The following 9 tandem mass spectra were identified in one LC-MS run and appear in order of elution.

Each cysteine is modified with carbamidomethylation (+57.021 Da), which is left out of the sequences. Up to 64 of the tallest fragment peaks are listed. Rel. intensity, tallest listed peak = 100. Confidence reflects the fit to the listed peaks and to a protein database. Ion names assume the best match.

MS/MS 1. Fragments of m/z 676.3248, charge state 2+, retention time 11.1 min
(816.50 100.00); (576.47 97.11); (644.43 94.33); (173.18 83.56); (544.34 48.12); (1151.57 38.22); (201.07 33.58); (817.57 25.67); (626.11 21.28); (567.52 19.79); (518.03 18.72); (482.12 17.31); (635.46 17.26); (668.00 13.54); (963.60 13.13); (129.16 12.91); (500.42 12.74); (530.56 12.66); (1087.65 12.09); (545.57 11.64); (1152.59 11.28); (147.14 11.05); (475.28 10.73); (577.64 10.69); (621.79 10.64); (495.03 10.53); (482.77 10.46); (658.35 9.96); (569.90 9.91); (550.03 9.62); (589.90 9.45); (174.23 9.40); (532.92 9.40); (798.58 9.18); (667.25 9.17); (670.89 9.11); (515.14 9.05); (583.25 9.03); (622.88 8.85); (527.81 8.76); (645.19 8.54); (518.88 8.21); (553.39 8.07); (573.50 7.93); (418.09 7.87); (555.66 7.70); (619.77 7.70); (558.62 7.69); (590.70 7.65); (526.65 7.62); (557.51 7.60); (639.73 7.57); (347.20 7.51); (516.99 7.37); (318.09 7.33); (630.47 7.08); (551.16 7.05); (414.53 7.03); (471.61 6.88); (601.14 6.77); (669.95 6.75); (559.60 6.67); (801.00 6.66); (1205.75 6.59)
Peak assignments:
- 147.14: y1+
- 347.20: y3+
- 475.28: y4+
- 816.50: y7+
- 963.60: y8+
- 532.92: y9++
- 1151.57: y10+
- 576.47: y10++
- 626.11: y11++
- 201.07: b2+
- 1205.75: b11+
- 129.16: y1-H2O+
- 173.18: a2+
- 667.25: precursor-H2O++
- 817.57: y7+ iso1
- 1152.59: y10+ iso1
First choice: TVSTM[Oxidation]PEDKAEK, 99%
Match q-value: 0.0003

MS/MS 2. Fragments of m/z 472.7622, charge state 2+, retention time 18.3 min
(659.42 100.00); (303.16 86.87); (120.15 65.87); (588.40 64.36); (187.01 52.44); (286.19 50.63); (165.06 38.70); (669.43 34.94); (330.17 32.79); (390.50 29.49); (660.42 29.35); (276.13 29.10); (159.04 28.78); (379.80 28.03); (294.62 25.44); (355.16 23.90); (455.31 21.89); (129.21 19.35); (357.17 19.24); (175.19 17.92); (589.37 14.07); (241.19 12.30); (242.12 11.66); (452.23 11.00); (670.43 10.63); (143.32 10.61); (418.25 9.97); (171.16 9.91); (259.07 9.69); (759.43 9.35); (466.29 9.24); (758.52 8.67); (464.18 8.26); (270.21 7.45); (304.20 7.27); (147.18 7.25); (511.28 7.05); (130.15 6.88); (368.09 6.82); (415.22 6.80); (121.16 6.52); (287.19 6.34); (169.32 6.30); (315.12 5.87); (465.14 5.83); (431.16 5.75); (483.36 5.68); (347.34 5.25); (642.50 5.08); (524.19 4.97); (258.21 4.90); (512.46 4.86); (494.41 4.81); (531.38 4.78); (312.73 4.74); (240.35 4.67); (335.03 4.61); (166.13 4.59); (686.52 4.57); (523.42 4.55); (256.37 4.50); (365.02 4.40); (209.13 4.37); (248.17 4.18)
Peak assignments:
- 175.19: y1+
- 303.16: y2+
- 418.25: y3+
- 531.38: y4+
- 588.40: y5+
- 294.62: y5++
- 659.42: y6+
- 330.17: y6++
- 758.52: y7+
- 379.80: y7++
- 187.01: b2+
- 286.19: b3+
- 357.17: b4+
- 159.04: a2+
- 258.21: a3+
- 589.37: y5+ iso1
- 660.42: y6+ iso1
First choice: DAVAGLDKR, 99%
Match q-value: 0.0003 | Organism: Methylorubrum extorquens

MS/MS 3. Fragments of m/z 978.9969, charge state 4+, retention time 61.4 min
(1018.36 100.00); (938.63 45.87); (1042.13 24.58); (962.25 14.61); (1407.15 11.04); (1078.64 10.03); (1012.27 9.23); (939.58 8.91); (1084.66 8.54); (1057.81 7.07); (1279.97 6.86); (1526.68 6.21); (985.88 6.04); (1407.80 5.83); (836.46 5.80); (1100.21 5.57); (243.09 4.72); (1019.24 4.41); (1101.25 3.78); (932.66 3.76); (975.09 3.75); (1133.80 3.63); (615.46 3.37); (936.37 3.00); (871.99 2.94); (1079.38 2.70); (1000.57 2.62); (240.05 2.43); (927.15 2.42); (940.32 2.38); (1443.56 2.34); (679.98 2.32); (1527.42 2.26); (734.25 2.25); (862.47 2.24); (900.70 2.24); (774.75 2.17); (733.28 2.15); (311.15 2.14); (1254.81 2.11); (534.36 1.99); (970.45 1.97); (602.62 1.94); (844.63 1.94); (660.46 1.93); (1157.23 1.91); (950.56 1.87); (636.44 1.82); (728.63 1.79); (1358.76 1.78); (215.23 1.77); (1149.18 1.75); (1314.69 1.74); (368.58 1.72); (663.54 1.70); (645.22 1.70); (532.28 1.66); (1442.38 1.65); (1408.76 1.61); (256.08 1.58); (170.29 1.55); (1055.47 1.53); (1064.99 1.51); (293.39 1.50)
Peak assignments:
- 938.63: y8+
- 679.98: y11++
- 1100.21: y19++
- 1407.15: y26++
- 962.25: y27+++
- 985.88: y28+++
- 1526.68: y29++
- 1018.36: y29+++
- 243.09: b2+
- 862.47: b8+
- 1084.66: b11-NH3+ or y31+++
- 939.58: y8+ iso1
First choice: IEGESFQAPAAPSAGTSIAEKEAPNTEYKPLLPNQTR, 90%
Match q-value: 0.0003

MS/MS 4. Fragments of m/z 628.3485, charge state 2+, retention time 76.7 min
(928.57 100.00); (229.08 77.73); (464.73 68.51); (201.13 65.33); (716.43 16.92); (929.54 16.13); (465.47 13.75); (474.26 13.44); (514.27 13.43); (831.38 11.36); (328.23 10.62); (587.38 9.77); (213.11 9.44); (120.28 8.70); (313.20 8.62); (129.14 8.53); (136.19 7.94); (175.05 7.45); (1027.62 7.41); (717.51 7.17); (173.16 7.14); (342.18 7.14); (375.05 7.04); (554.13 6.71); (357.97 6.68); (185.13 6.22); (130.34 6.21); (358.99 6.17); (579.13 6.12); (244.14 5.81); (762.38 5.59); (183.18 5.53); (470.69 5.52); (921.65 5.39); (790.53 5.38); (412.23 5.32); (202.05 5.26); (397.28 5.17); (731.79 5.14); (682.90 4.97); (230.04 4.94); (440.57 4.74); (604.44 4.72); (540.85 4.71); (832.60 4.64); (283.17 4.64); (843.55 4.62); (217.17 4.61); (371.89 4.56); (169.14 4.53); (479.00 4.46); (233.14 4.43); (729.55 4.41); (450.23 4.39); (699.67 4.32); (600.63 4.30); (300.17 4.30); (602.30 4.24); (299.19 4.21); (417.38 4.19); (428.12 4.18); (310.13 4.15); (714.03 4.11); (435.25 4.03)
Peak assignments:
- 175.05: y1+
- 474.26: y4+
- 587.38: y5+
- 716.43: y6+
- 831.38: y7+
- 928.57: y8+
- 464.73: y8++
- 1027.62: y9+
- 514.27: y9++
- 229.08: b2+
- 328.23: b3+
- 310.13: b3-H2O+
- 201.13: a2+
- 300.17: a3+
- 397.28: a4+
- 717.51: y6+ iso1
- 929.54: y8+ iso1
First choice: DIVPDEIVSIR, 99%
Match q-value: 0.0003

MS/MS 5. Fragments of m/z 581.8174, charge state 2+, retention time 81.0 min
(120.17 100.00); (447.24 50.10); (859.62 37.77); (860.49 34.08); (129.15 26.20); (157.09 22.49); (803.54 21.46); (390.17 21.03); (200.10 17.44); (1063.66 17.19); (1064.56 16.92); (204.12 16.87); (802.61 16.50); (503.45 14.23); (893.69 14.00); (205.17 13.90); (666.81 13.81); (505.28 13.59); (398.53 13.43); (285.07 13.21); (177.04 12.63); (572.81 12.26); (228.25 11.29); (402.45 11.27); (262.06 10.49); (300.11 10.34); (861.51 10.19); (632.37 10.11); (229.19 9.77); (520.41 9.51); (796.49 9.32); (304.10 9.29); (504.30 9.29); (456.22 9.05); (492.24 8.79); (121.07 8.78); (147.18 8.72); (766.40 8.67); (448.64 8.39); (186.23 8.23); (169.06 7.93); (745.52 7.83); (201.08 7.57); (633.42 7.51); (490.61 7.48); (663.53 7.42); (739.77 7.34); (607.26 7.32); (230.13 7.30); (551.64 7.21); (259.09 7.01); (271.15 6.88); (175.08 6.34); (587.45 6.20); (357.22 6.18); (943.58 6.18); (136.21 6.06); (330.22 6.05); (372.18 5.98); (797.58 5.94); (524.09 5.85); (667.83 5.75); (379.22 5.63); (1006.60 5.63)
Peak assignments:
- 147.18: y1+
- 204.12: y2+
- 390.17: y3+
- 503.45: y4+
- 632.37: y5+
- 802.61: y7+
- 859.62: y8+
- 1006.60: y9+
- 1063.66: y10+
- 157.09: b2+
- 304.10: b3+
- 186.23: y2-H2O+
- 372.18: y3-H2O+
- 129.15: a2+ or y1-H2O+
- 572.81: precursor-H2O++
- 120.17: imm. F
First choice: VGFGGLELWGK, 99%
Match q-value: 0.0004

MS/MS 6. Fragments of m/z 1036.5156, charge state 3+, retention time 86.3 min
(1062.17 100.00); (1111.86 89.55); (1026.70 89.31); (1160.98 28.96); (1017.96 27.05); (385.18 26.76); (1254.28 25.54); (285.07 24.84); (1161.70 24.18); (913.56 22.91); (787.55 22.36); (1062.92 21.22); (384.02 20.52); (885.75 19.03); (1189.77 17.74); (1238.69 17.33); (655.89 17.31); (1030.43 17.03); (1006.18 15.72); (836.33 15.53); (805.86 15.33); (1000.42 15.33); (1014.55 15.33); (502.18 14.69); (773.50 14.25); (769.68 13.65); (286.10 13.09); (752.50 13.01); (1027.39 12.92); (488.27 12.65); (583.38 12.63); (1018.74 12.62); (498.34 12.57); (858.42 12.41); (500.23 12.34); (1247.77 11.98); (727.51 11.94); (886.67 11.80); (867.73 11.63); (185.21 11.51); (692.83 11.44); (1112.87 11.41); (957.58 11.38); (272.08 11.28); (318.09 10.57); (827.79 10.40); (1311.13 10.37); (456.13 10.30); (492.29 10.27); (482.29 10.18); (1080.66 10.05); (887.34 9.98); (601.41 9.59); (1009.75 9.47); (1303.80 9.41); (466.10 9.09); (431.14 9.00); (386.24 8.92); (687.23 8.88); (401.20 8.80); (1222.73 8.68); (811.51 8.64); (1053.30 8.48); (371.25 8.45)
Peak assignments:
- 385.18: y3+
- 500.23: y4+
- 727.51: y6+
- 1014.55: y9+
- 1238.69: y11+
- 913.56: y17++
- 1026.70: y19++
- 1062.17: y20++
- 1111.86: y21++
- 1160.98: y22++
- 1254.28: y23++
- 1303.80: y24++
- 185.21: b2+
- 272.08: b3+
- 502.18: b5+
- 601.41: b6+
- 1247.77: b24++
- 482.29: y4-H2O+
- 858.42: a8+
- 386.24: y3+ iso1
First choice: ALSDDVWVVAPETDQSGVSHSLSLNDPLR, 99%
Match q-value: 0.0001 | Organism: Methylorubrum extorquens

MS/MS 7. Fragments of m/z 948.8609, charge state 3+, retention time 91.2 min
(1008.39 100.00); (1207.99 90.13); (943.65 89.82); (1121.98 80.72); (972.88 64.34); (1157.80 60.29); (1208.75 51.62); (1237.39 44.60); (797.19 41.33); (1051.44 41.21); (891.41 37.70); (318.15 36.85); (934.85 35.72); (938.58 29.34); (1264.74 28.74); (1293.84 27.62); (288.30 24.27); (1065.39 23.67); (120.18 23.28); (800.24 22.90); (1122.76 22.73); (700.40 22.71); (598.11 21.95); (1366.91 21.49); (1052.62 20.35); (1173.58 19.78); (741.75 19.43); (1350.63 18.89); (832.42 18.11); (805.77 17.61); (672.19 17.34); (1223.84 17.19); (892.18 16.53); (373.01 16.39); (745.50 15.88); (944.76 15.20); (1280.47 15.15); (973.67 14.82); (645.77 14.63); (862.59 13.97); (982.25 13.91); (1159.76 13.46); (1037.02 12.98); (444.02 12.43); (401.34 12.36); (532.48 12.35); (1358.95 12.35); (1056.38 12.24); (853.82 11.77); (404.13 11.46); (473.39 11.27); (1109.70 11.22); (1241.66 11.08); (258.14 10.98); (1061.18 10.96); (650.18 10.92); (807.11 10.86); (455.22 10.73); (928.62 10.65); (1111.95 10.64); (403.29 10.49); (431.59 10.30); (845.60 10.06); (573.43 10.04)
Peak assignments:
- 288.30: y2+
- 741.75: y13++
- 862.59: y15++
- 891.41: y16++
- 972.88: y17++
- 1008.39: y18++
- 1121.98: y20++
- 1207.99: y22++
- 318.15: b3+
- 532.48: b5+
- 797.19: y14-H2O++
- 700.40: b7-NH3+
- 403.29: a4+
- 805.77: y22+++ or y14++
- 120.18: imm. F
First choice: IGFLTANLAYGLERPELADALKAEIR, 90%
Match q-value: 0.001 | Organism: Methylorubrum extorquens

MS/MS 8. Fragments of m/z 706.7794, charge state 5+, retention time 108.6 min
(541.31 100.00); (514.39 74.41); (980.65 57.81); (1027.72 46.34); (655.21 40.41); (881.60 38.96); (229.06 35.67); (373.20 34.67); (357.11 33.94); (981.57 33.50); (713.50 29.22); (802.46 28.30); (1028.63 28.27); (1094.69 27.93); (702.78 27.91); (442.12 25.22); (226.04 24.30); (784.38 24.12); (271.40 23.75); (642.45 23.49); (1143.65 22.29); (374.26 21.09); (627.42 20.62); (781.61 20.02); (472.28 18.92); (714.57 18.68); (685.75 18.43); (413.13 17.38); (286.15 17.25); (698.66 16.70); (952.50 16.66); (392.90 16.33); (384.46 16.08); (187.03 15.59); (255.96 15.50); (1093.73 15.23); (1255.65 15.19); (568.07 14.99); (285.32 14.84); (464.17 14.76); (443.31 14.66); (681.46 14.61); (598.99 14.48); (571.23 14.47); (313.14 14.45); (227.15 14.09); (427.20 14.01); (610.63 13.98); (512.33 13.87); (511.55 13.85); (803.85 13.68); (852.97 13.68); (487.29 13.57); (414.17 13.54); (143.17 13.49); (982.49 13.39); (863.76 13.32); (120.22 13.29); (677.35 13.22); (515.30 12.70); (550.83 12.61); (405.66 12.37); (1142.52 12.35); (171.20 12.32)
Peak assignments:
- 373.20: y3+
- 541.31: y5+
- 271.40: y5++
- 655.21: y6+
- 802.46: y7+
- 1027.72: y9+
- 514.39: y9++
- 1142.52: y10+
- 1255.65: y11+
- 713.50: y13++
- 143.17: b2+
- 313.14: b4+
- 384.46: b5+
- 881.60: b10+
- 980.65: b11+
- 1093.73: b12+
- 427.20: y4-NH3+
- 784.38: y7-H2O+
- 120.22: imm. F
- 981.57: b11+ iso1
- 1028.63: y9+ iso1
First choice: AAGLALQQAGVIPASTDVAAAVEGLIDPQFNPAPTR, 90%
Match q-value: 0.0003

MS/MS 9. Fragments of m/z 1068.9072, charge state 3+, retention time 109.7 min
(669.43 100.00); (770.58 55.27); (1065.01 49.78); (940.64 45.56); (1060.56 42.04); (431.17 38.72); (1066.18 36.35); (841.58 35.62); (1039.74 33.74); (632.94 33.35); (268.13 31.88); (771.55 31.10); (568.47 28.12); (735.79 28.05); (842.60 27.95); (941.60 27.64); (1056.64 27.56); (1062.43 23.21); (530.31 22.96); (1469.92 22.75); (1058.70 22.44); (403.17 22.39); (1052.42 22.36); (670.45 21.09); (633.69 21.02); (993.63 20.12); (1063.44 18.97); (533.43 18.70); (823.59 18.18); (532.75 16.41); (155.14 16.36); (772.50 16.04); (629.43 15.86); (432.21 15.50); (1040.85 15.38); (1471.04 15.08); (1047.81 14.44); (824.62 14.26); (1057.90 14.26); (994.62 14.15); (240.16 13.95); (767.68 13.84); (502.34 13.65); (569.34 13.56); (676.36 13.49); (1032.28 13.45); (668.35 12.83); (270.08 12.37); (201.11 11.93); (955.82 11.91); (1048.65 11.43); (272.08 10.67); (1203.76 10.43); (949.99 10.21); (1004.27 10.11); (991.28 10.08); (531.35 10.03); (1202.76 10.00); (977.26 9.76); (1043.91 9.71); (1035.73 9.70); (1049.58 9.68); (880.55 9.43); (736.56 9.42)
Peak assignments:
- 669.43: y6+
- 770.58: y7+
- 841.58: y8+
- 940.64: y9+
- 1039.74: y10+
- 1202.76: y11+
- 1469.92: y14+
- 735.79: y14++
- 1035.73: y20++
- 676.36: b7+
- 880.55: b9+
- 993.63: b10+
- 632.94: b13++
- 767.68: b16-H2O++
- 823.59: y8-H2O+ or b8+
- 670.45: y6+ iso1
- 771.55: y7+ iso1
- 941.60: y9+ iso1
- 994.62: b10+ iso1
- 1040.85: y10+ iso1
- 1471.04: y14+ iso1
First choice: SPATFTAFGLAAEAESLAPGLYVVATPIGNLR, 90%
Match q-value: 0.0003 | Organism: Methylorubrum extorquens

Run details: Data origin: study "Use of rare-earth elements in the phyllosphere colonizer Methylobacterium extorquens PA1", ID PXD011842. This sample is of Methylorubrum extorquens PA1 origin. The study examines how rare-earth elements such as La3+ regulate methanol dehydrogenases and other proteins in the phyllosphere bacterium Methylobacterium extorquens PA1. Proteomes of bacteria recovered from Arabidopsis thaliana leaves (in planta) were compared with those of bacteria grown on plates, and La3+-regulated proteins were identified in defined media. Recorded for this sample: strain: PA1; material: bacterial cells. The peptides result from digestion with trypsin. These are HCD spectra acquired on Orbitrap Fusion. Fragment masses are of low resolution, good to about 0.5 m/z.